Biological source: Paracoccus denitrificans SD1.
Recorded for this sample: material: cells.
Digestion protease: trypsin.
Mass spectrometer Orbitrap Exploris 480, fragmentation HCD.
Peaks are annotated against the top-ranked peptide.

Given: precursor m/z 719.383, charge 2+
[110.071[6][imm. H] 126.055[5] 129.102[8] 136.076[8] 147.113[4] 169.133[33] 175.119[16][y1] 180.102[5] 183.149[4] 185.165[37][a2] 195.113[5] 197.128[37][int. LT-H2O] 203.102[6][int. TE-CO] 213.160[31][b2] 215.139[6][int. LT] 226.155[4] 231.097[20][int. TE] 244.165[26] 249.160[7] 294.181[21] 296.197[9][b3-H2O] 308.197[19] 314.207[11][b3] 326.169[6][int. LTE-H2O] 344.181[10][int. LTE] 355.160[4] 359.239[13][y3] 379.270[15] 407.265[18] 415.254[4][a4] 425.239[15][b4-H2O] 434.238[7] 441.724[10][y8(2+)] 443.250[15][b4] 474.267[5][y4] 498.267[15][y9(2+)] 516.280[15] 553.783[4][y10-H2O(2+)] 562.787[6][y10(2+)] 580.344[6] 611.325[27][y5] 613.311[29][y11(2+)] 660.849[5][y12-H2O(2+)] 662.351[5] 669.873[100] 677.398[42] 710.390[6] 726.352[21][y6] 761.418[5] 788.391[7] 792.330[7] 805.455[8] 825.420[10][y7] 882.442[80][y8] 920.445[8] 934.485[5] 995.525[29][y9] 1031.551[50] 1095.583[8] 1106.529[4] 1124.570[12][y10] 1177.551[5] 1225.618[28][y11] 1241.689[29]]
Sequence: VLTEIGVDHDALR
Probability: 0.90
Other contenders: none close
Mods: none
Elemental formula: C62H104N18O21
Monoisotopic mass: 1436.7623 Da
Matched intensity: 51%
Backbone bonds with an ion: 10 of 12
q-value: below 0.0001
Protein's organism: Paracoccus denitrificans
Precursor neutral mass: 1436.751 Da
Residues the ladder does not order: V1-L2, A11-L12